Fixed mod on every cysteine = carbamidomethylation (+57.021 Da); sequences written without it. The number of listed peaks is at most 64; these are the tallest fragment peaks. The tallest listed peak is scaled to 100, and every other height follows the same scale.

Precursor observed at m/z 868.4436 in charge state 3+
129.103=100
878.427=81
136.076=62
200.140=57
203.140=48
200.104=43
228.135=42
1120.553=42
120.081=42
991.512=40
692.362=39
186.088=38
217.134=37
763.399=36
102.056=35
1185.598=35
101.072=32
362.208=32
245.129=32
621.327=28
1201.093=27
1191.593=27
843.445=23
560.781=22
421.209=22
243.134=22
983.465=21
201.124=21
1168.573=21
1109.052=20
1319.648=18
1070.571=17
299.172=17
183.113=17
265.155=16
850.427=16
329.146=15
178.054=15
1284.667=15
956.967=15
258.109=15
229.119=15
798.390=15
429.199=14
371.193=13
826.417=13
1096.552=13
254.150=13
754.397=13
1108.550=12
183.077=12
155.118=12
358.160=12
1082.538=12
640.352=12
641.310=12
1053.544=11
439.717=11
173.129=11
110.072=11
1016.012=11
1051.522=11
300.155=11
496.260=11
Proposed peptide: KYESLAADLEAQVDNLNRANANLA
Confidence: 99%
Chemical formula: C110H179N33O40
Calculated mass: 2602.2987 Da
Share of listed intensity explained: 73%
Bonds covered: 16 of 23
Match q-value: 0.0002
Order not fixed by the main ion series: K1-E3, S4-L5, N15-L16, N17-R18, A21-N22, L23-A24
Identified fragments: 878.427: b8 | 136.076: imm(Y) | 200.140: internal QV-CO | 203.140: y2 | 200.104: internal AQ | 228.135: internal QV | 1120.553: b10 | 991.512: b9 | 692.362: b6 | 186.088: internal AN | 763.399: b7 | 102.056: imm(E) | 1185.598: y11 | 101.072: imm(Q) | 621.327: b5 | 1201.093: b22++ | 1191.593: b11 | 843.445: y8 | 560.781: b10++ | 421.209: b3 | 243.134: internal LE | 201.124: internal SL | 1168.573: y11-NH3 | 1109.052: b20++ 13C | 1319.648: b12 | 1070.571: y10 | 299.172: y3-H2O | 183.113: internal SL-H2O | 850.427: a8 | 329.146: internal EAQ | 1284.667: y12 | 258.109: internal AAD | 229.119: internal DL | 798.390: y15-NH3++ | 429.199: internal ADLE | 371.193: y4-NH3 | 826.417: y8-NH3 | 1108.550: b20++ | 358.160: internal DLE | 1053.544: y10-NH3 | 439.717: b8++ | 173.129: internal SL-CO | 1016.012: b18++ | 1051.522: b19++ | 300.155: y3-NH3 | 496.260: b9++

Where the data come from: Sample: Macrostomum lignano. Sample details: strain: DV1; material: tail tissue; extract: deglycosylated. The protein sample was treated with Lys-N for digestion. Mass spectrometer Q Exactive, fragmentation HCD.